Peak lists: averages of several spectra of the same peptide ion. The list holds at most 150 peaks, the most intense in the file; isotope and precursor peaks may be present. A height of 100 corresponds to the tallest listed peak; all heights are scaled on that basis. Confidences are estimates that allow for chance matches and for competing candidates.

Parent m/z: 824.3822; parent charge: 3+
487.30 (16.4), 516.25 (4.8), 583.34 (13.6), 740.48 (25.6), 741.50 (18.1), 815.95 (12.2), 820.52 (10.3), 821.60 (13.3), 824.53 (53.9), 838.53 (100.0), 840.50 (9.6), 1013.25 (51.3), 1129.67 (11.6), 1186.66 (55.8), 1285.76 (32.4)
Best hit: EDDSPGVSGENVVGYQPLTNEHK (90%)
PTMs: none
Chemical formula: C104H159N29O41
Explained intensity: 76%
Backbone bonds with an ion: 7 of 22
Identified fragments: 487.30 -> b10^2 | 516.25 -> a5 | 583.34 -> b6-H2O | 741.50 -> y6 | 820.52 -> y7-H2O | 821.60 -> y7-NH3 | 838.53 -> y7 | 1013.25 -> y19^2 | 1129.67 -> y9 | 1186.66 -> y10 | 1285.76 -> y11

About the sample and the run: This one is from Zea mays. MS/MS fragmentation: HCD. Low-resolution MS/MS; allow 0.5 m/z on fragment masses.